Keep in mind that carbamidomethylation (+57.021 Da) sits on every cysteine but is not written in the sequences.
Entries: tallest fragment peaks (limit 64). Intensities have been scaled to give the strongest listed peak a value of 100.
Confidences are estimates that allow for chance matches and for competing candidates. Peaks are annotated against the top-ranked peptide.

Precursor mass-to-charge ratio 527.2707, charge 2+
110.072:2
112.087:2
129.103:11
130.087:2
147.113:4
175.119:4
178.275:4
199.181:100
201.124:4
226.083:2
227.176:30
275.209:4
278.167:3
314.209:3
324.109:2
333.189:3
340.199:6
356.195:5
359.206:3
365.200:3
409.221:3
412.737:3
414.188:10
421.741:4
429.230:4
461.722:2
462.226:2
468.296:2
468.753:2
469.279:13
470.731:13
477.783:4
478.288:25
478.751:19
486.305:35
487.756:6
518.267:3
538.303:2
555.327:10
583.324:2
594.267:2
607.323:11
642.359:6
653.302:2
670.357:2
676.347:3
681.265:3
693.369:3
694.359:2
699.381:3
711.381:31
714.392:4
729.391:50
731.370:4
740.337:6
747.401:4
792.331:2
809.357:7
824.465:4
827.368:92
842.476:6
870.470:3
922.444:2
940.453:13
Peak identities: y1 at 147.113, y2 at 275.209, y4 at 486.305, y5 at 653.302, y6 at 740.337, y7 at 827.368, y7²⁺ at 414.188, y8 at 940.453, y8²⁺ at 470.731, b2 at 227.176, b3 at 314.209, y1-H2O at 129.103, y1-NH3 at 130.087, y4-H2O at 468.296, y4-NH3 at 469.279, y5-H3PO4 at 555.327, y5-H3PO4²⁺ at 278.167, y6-H3PO4 at 642.359, y7-H3PO4 at 729.391, y7-H2O at 809.357, y7-H3PO4²⁺ at 365.200, y8-H3PO4 at 842.476, y8-H2O at 922.444, y8-H3PO4²⁺ at 421.741, y8-H2O²⁺ at 461.722, a2 at 199.181, p-H3PO4²⁺ at 478.288, p-H2O²⁺ at 518.267, int(IS) at 201.124, int(PNK) at 340.199, y8-H2O²⁺ 13C at 462.226
Ranked matches:
* IISSS[Phospho]PNKK	0.99
Modified residues: phosphorylation on S5
Explained intensity: 75%
Bonds covered: 7 of 8

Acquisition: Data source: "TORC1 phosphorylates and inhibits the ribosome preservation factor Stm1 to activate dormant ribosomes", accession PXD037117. The study covers Saccharomyces cerevisiae and Homo sapiens. Cells lysed in guanidine HCl, reduced, alkylated with chloroacetamide, trypsin digested, C18 desalted, Fe(III)-IMAC phosphopeptide enrichment; EASY-nLC 1200 C18 nanoLC, Orbitrap Fusion Lumos DDA with HCD and Orbitrap MS2. The sample: extract: phosphopeptides (Fe(III)-IMAC enrichment). Note that the instrument was Orbitrap Fusion Lumos.